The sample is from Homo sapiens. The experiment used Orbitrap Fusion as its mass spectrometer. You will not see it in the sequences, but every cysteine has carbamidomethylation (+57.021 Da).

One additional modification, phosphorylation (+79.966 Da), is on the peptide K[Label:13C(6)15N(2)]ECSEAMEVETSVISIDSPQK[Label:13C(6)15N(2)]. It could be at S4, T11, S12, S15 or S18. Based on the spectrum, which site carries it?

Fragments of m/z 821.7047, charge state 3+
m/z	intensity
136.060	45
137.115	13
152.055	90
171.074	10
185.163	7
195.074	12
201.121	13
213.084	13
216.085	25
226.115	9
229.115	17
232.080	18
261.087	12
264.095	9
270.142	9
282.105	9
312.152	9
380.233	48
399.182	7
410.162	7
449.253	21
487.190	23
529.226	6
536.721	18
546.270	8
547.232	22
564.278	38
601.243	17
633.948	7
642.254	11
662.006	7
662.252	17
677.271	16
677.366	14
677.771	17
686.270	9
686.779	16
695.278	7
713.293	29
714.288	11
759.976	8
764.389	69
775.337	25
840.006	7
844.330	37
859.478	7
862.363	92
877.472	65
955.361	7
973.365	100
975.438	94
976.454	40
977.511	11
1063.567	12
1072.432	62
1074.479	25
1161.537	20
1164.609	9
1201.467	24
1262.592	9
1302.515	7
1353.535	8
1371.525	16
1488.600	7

y4 at 547.232, y5 at 662.252 and y6 at 775.337 can be matched with the modification on S18, but not with it on S15. The assignment to S18 agrees with y6 at 775.337, y7 at 862.363 and y8 at 975.438, while the assignment to S12 does not. The modification must be on S18, not on T11, to fit y6 at 775.337, y7 at 862.363 and y8 at 975.438. It is on S18, making the peptide K[Label:13C(6)15N(2)]ECSEAMEVETSVISIDS[Phospho]PQK[Label:13C(6)15N(2)].

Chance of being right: 0.99
Assigned peaks: 380.233 -> y3 +PQK[Label:13C(6)15N(2)], 547.232 -> y4 +S[Phospho], 662.252 -> y5 +D, 775.337 -> y6 +I, 862.363 -> y7 +S, 975.438 -> y8 +I, 1161.537 -> y10 +SV, 1262.592 -> y11 +T, 642.254 -> b5, 713.293 -> b6 +A, 844.330 -> b7 +M, 973.365 -> b8 +E, 487.190 -> b8++, 1072.432 -> b9 +V, 536.721 -> b9++, 1201.467 -> b10 +E, 601.243 -> b10++, 1302.515 -> b11 +T, 695.278 -> b12++ +S, 1488.600 -> b13 +V, 137.115 -> y1-H2O, 449.253 -> y4-H3PO4, 529.226 -> y4-H2O, 564.278 -> y5-H3PO4, 677.366 -> y6-H3PO4, 764.389 -> y7-H3PO4, 877.472 -> y8-H3PO4, 1063.567 -> y10-H3PO4, 1164.609 -> y11-H3PO4, 955.361 -> b8-H2O, 1371.525 -> b12-H2O, 686.270 -> b12-H2O++, 686.779 -> b12-NH3++, 201.121 -> internal IS, 226.115 -> internal PQ, 229.115 -> internal EV, 261.087 -> internal ME, 714.288 -> b6 13C, 976.454 -> y8 13C